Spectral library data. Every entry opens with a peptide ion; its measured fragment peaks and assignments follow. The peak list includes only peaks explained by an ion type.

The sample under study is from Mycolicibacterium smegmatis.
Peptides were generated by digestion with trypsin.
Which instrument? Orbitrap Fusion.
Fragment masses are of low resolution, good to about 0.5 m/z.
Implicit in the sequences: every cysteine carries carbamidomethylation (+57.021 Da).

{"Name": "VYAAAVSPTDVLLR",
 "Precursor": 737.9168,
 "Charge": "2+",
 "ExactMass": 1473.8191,
 "mzs": [136.09, 175.10, 235.16, 263.06, 306.21, 334.09, 377.21, 405.20, 500.35, 813.50, 900.55, 901.60, 999.59, 1000.62, 1070.73, 1071.61, 1141.72, 1142.57, 1212.73, 1213.72],
 "intensities": [0.55, 0.28, 0.74, 0.46, 0.22, 0.45, 0.29, 0.16, 0.46, 0.53, 1.00, 0.41, 0.70, 0.23, 0.53, 0.15, 0.26, 0.18, 0.35, 0.14],
 "annotation": ["imm Y", "y1+", "a2+", "b2+", "a3+", "b3+", "a4+", "b4+", "y4+", "y7+", "y8+", "y8+ isotope", "y9+", "y9+ isotope", "y10+", "y10+ isotope", "y11+", "y11+ isotope", "y12+", "y12+ isotope"]}
Assignment confidence: secure

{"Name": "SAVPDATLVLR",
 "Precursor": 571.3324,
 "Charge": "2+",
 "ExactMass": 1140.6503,
 "mzs": [131.06, 157.07, 159.06, 175.14, 258.12, 288.16, 387.24, 442.87, 500.33, 501.42, 601.43, 654.57, 672.51, 673.46, 787.51, 788.47, 884.52, 885.54],
 "intensities": [0.15, 0.05, 0.34, 0.17, 0.10, 0.08, 0.07, 0.43, 0.23, 0.06, 0.13, 0.05, 0.48, 0.12, 0.40, 0.07, 1.00, 0.27],
 "annotation": ["a2+", "y1-H2O+", "b2+", "y1+", "b3+", "y2+", "y3+", "y8++", "y4+", "y4+ isotope", "y5+", "y6-H2O+", "y6+", "y6+ isotope", "y7+", "y7+ isotope", "y8+", "y8+ isotope"]}
Assignment confidence: secure

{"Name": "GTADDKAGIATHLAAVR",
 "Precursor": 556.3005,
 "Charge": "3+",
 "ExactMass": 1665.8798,
 "mzs": [131.13, 141.06, 159.07, 175.20, 212.10, 256.26, 333.79, 345.12, 384.20, 399.26, 416.33, 419.78, 529.33, 530.38, 540.47, 550.31, 604.38, 666.47, 710.63, 767.41, 838.50, 839.47, 1008.58],
 "intensities": [0.31, 0.19, 0.27, 0.30, 0.18, 0.13, 0.46, 0.26, 0.13, 0.15, 0.75, 0.17, 1.00, 0.34, 0.58, 0.36, 0.13, 0.46, 0.17, 0.24, 0.36, 0.19, 0.27],
 "annotation": ["a2+", "b2-H2O+", "b2+", "y1+", "b3-H2O+", "y2-H2O+ or y5-H2O++", "y6++", "b4+ or y3+", "y7++", "y4-NH3+", "y4+", "y8++", "y5+", "y5+ isotope", "y11++", "precursor-H2O+++", "y12++", "y6+", "y14-H2O++", "y7+", "y8+", "y8+ isotope", "y10+"]}
Assignment confidence: secure